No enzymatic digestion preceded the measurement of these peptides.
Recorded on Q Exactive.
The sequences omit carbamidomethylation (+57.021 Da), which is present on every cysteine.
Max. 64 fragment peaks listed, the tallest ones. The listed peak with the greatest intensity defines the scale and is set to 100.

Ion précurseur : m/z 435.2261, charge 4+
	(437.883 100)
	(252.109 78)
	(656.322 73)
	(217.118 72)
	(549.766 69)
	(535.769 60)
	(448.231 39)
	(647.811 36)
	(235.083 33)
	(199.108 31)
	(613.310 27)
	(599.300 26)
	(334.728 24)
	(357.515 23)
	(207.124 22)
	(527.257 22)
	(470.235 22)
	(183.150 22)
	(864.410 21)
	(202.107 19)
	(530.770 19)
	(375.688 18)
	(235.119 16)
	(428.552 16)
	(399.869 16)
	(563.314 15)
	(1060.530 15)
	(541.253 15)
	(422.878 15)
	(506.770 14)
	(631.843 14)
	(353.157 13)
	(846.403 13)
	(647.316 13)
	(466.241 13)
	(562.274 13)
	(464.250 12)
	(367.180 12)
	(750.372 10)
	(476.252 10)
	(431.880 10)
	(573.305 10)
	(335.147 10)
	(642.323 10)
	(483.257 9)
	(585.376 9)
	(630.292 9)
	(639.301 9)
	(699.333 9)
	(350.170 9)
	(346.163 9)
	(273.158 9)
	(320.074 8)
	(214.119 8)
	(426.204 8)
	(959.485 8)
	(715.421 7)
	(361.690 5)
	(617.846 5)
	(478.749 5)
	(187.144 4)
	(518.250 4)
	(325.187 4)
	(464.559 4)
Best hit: NHTLFHNPHVNPLPT (confident)
Molecular formula: C79H116N24O21
Calculated monoisotopic mass: 1736.8747 Da
Precursor error: +0.3 ppm
Intensity explained: 62%
Neutral mass: 1736.875 Da
Order not shown by the fragments: N1-H2, P8-H9, P14-T15
Peak assignments:
217.118: y2
252.109: b2
353.157: b3
466.241: b4
613.310: b5
750.372: b6
375.688: b6++
864.410: b7
549.766: b9++
599.300: b10++
399.869: b10+++
656.322: b11++
437.883: b11+++
470.235: b12+++
199.108: y2-H2O
235.083: b2-NH3
335.147: b3-H2O
448.231: b4-H2O
846.403: b7-H2O
541.253: b9-NH3++
647.316: b11-H2O++
647.811: b11-NH3++
207.124: int. PH-CO
214.119: int. VN
235.119: int. PH
325.187: int. NPL